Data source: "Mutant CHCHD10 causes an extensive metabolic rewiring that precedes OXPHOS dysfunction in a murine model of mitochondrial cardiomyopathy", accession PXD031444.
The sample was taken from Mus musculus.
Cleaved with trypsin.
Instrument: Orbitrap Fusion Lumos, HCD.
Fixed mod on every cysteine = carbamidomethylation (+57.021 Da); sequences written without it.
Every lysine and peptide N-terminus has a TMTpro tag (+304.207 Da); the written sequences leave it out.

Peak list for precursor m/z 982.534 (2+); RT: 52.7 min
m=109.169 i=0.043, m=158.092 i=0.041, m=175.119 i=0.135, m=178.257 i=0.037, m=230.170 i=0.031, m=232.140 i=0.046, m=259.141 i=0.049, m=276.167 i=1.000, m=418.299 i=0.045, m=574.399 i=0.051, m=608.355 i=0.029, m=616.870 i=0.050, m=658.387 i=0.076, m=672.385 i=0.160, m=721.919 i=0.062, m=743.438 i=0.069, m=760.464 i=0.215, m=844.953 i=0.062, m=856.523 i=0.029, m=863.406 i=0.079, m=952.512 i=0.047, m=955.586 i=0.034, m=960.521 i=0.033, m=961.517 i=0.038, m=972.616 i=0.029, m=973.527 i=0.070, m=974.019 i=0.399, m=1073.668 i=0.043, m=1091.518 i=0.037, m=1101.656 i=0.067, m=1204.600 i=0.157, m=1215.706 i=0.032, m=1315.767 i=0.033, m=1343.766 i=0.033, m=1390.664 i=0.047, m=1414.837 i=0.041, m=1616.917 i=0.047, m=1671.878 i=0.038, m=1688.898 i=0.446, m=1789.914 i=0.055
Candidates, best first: {"IRADIVENQVMDTR": "99%"}
Modifications: only the fixed ones
Elemental formula: C76[13C]7H143N23[15N]2O27S
Calculated mass: 1963.0481 Da
Share of listed intensity explained: 87%
Backbone bonds with an ion: 11 of 13
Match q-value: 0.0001
Species: Mus musculus
Residues the ladder does not order: A3-D4, M11-D12
Explained peaks: 158.092 [y1-17] | 175.119 [y1] | 259.141 [y2-17] | 276.167 [y2] | 418.299 [b1] | 574.399 [b2] | 608.355 [b8(2+)] | 672.385 [b9(2+)] | 721.919 [b10(2+)] | 743.438 [b4-17] | 760.464 [b4] | 844.953 [b12(2+)] | 856.523 [b5-17] | 863.406 [y7] | 955.586 [b6-17] | 972.616 [b6] | 973.527 [precursor-18(2+)] | 974.019 [precursor-17(2+)] | 1073.668 [a7] | 1091.518 [y9] | 1101.656 [b7] | 1204.600 [y10] | 1215.706 [b8] | 1315.767 [a9] | 1343.766 [b9] | 1390.664 [y12] | 1671.878 [b12-17] | 1688.898 [b12]